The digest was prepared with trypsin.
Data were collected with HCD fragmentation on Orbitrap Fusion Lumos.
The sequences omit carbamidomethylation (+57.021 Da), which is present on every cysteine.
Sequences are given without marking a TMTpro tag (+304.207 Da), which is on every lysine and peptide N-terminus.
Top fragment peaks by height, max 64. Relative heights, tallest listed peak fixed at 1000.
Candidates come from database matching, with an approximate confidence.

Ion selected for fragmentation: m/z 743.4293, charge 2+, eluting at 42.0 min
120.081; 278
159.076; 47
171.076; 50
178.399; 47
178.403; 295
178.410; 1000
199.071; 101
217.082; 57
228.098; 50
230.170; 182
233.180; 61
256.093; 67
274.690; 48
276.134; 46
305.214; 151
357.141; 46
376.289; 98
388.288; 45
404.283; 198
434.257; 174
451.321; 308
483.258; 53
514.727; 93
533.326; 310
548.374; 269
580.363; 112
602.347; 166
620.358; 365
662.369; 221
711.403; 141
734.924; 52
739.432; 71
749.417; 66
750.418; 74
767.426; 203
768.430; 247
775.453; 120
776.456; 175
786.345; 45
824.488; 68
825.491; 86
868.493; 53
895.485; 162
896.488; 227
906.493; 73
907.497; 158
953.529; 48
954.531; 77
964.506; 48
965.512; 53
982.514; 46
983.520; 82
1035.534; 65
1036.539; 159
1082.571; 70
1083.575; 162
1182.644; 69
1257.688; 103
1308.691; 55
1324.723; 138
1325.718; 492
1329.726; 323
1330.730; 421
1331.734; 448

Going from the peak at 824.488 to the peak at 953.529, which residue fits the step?
Gap of 129.041 observed, consistent with residue mass 129.043 for glutamate (E).

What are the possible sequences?
VEEIMEK, 99%

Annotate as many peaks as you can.
533.326 b2; 451.321 y1; 662.369 b3; 404.283 b1; 305.214 cleaved tag; 711.403 y3; 775.453 b4; 580.363 y2; 376.289 a1; 906.493 b5; 1082.571 y6; 824.488 y4; 1035.534 b6; 953.529 y5

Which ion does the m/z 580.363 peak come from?
m/z 580.363 represents y2, namely the last 2 residues (EK), charge 1+.

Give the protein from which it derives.
Protein phosphatase 1B (PPM1B, O75688), residues 320 to 326.

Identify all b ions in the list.
b1, b2, b3, b4, b5 and b6.

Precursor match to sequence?
Referenced to the computed m/z of 743.4276, the error is +2.3 ppm.